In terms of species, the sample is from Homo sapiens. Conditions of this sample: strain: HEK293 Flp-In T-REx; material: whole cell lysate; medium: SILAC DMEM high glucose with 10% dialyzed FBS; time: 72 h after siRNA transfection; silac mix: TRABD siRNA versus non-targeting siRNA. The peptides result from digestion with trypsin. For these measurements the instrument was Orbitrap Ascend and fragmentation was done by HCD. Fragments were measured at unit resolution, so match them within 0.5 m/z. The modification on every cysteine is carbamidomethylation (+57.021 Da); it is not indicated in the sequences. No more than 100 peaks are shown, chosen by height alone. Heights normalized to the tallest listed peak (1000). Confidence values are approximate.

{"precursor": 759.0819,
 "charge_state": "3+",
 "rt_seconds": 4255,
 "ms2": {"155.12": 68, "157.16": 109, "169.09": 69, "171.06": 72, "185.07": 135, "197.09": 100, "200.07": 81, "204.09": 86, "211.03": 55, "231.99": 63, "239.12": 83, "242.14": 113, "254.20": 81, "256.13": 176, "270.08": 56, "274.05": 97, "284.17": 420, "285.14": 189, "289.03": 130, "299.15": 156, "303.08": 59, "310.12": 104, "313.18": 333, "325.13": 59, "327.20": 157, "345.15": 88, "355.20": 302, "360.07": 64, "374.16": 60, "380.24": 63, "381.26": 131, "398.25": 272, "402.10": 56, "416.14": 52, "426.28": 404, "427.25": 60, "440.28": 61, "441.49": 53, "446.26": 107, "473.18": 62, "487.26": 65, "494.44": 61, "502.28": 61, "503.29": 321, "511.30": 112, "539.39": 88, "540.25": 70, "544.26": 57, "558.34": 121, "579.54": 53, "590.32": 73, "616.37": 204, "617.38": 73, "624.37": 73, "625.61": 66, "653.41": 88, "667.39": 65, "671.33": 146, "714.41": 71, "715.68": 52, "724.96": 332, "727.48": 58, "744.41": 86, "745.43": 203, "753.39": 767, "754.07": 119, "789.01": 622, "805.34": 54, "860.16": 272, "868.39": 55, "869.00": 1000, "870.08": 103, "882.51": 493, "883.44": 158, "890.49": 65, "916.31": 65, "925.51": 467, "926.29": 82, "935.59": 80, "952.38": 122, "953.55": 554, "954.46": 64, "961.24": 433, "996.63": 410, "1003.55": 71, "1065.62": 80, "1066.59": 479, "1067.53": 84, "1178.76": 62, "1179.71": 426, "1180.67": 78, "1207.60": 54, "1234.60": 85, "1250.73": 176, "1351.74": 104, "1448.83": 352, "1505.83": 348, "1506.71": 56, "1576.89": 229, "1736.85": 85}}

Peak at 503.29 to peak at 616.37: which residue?
The separation is 113.08, consistent with leucine or isoleucine (L/I) at residue mass 113.08.

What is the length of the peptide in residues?
23 residues.

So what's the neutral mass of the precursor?
Neutral mass = 3 × (m/z − 1.00728) = 2274.224 Da.

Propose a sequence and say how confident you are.
GLIAAICAGPTALLAHEIGFGSK[Label:13C(6)15N(2)] (0.99)

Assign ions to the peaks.
y1	155.12
b2	171.06
y2	242.14
a3	256.13
b3	284.17
y3	299.15
b4	355.20
a5	398.25
b5	426.28
b5 iso1	427.25
y4	446.26
y5	503.29
b6	539.39
y11++	590.32
y6	616.37
y6 iso1	617.38
y13-H2O++	667.39
y14++	724.96
y7-H2O	727.48
y15-H2O++	744.41
y7	745.43
y16++	789.01
y17-H2O++	860.16
y17++	869.00
y8	882.51
y8 iso1	883.44
y18++	925.51
y9-H2O	935.59
y9	953.55
y9 iso1	954.46
y19++	961.24
y20++	996.63
y10	1066.59
y10 iso1	1067.53
y11	1179.71
y11 iso1	1180.67
y12	1250.73
y13	1351.74
y14	1448.83
y15	1505.83
y15 iso1	1506.71
y16	1576.89
y17	1736.85